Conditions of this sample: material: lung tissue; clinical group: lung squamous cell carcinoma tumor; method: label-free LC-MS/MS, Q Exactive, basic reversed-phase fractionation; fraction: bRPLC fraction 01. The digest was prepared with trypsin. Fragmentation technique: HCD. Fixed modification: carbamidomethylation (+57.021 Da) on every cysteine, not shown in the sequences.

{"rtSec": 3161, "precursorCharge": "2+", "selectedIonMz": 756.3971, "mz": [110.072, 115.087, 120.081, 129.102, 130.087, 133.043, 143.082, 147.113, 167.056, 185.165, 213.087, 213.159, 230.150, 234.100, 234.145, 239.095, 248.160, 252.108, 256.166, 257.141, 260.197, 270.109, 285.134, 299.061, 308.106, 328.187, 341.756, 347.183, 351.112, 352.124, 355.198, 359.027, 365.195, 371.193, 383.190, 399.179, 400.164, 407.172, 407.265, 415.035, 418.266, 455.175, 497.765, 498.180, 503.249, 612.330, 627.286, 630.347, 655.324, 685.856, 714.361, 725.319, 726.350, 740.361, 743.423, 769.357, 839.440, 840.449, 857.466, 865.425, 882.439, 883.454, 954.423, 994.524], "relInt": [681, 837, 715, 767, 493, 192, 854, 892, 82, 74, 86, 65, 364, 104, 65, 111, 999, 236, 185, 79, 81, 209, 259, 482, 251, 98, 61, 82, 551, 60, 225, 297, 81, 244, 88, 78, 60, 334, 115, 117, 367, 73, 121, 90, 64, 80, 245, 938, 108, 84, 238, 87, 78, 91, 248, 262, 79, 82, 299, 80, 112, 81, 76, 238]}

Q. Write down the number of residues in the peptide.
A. Peptide length = 13 residues.

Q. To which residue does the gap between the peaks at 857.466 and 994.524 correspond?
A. The two peaks differ by 137.058; this matches histidine (H), residue mass 137.059.

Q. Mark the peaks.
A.
y(1) +K	147.113
y(2) +T	248.160
y(4) +GI	418.266
y(6) +PD	630.347
y(7) +L	743.423
y(8) +N	857.466
y(9) +H	994.524
y(9)^2	497.765
b(1) +[+43.0058]-V	143.082
b(2) +L	256.166
b(3) +D	371.193
b(5) +FH	655.324
b(6) +N	769.357
b(7) +L	882.439
y(1)-18	129.102
y(1)-17	130.087
y(2)-18	230.150
y(6)-18	612.330
y(8)-17	840.449
b(7)-17	865.425
a(1)	115.087
int. PD	213.087
int. HN	252.108
int. FH-28	257.141
int. PDG	270.109
int. FH	285.134
int. HNL	365.195
int. LPDG	383.190
int. FHN	399.179
int. DFH	400.164
imm H	110.072
imm F	120.081

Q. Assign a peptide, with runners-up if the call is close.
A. [+43.0058]-VLDFHNLPDGITK - high, 99%

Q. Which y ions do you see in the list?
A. y1, y2, y4, y6, y7, y8 and y9.

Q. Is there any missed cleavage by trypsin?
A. None present.

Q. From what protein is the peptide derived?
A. Collagen alpha-1(V) chain (COL5A1, P20908), residues 45 to 57.